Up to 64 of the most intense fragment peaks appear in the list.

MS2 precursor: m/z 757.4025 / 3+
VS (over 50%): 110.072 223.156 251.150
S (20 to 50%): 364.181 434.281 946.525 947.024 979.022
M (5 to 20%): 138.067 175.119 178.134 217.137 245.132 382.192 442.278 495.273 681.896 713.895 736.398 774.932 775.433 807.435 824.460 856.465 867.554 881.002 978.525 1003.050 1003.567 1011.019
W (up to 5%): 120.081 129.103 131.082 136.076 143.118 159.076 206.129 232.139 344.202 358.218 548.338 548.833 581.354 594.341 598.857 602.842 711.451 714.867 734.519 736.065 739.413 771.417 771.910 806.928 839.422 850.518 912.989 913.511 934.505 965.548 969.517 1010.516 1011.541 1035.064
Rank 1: HIMLVADM(ox)M(ox)TLDGIVRPIGR [99%]
Modifications: oxidation on M8 and oxidation on M9; Elemental formula: C97H168N28O28S3; Theoretical neutral mass: 2269.1745 Da; Intensity explained: 65%; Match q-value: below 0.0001; Source protein: DNA-directed RNA polymerase subunit Rpo1C (rpo1C, Q8U0M5); Neutral mass: 2269.186 Da; Order not fixed by the main ion series: H1-I2, A6-M9, L11-D12, G13-R16, P17-I18
Annotation:
110.072: immonium H
175.119: y1+
217.137: int(IM-CO)
223.156: a2+
232.139: y2+
245.132: int(IM)
251.150: b2+
344.202: int(MLV)
358.218: int(IML)
364.181: b3-H2O+
382.192: b3+
434.281: y8++
442.278: y4+
495.273: b4+
548.338: y10++
581.354: y5-NH3+
594.341: b5+
598.857: y11++
736.065: precursor-CH4SO+++
850.518: y8-NH3+
867.554: y8+
965.548: y9-NH3+
978.525: y18-CH4SO++
979.022: y18-CH4SO++ M+1
1010.516: y18++
1011.019: b18-H2O++

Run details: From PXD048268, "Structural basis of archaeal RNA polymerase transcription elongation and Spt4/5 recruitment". The biological source of the sample is Pyrococcus furiosus. Structure-function study of archaeal RNA polymerase and Spt4/5 in Pyrococcus furiosus. Affinity purification-mass spectrometry compared His-tagged RNA polymerase (rpoD-tagged strain) pulldowns with a His-tag-only control strain to identify interacting proteins, four replicates each. Experimental condition: material: His-tag affinity eluate from cell lysate; genotype: His-tagged rpoD (RNA polymerase subunit D); treatment: pulldown bait: His-tagged RNA polymerase; time: 12 hours growth; medium: half-strength SME with yeast extract, peptone, pyruvate; setting: 95 °C, anaerobic. Digestion protease: trypsin. Instrument = Q Exactive HF.